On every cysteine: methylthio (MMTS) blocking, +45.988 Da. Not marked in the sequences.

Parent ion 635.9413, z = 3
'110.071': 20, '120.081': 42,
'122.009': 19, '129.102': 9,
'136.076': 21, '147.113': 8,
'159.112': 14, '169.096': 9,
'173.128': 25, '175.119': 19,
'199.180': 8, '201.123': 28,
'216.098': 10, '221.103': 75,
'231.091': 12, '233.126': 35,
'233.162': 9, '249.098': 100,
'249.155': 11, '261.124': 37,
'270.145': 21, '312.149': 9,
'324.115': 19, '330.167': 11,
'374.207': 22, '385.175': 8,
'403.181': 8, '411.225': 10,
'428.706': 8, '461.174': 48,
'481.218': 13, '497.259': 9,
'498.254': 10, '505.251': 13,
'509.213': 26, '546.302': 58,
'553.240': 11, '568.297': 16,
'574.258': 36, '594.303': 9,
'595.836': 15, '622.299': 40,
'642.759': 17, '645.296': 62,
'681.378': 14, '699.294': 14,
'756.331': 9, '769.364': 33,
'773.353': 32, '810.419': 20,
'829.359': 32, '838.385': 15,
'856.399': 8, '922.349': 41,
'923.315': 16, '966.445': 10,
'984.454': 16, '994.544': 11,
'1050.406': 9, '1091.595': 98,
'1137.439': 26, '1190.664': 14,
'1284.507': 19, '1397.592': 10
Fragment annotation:
ion	m/z
b2+	249.098
a2+	221.103
y5+	645.296
y3+	461.174
immonium F	120.081
y7+	922.349
b5+	622.299
internal PY	261.124
y4+	574.258
internal PY-CO	233.126
b6+	769.364
y13++	829.359
y6+	773.353
y9+	1137.439
b4+	509.213
internal PYL	374.207
immonium Y	136.076
immonium H	110.071
y10+	1284.507
y1+	175.119
y2+	324.115
y10++	642.759
b8+	984.454
b7-H2O+	838.385
y11++	699.294
a4+	481.218
y3++	231.091
y13+++	553.240
y11+	1397.592
b8-H2O+	966.445
internal SQ	216.098
a5+	594.303
y8+	1050.406
y6-NH3+	756.331
b7+	856.399
b7++	428.706
Candidate: [-17.0265]-QHPYLFSQCQAIHCR
Probability correct: 99%
PTMs: cyclisation to pyroglutamate on the N-terminus; Formula: C82H120N24O21S4; Calculated monoisotopic mass: 1904.7943 Da; Precursor error: +4.1 ppm; Matched intensity: 66%; Protein match: Leukotriene A-4 hydrolase (Lta4h, P30349); Protein positions: 128-142; Species: Rattus norvegicus; Neutral mass: 1904.802 Da

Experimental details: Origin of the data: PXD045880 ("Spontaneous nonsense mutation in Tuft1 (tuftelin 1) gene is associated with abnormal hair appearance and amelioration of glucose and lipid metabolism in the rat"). The biological source of the sample is Rattus norvegicus. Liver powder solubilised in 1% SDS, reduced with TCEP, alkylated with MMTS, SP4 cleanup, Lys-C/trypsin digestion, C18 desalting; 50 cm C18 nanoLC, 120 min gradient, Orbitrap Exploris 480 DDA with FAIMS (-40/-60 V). Experimental condition: strain: BXH6 recombinant inbred; material: liver; genotype: wild type. The sample was digested using trypsin. Fragmentation: HCD; instrument: Orbitrap Exploris 480.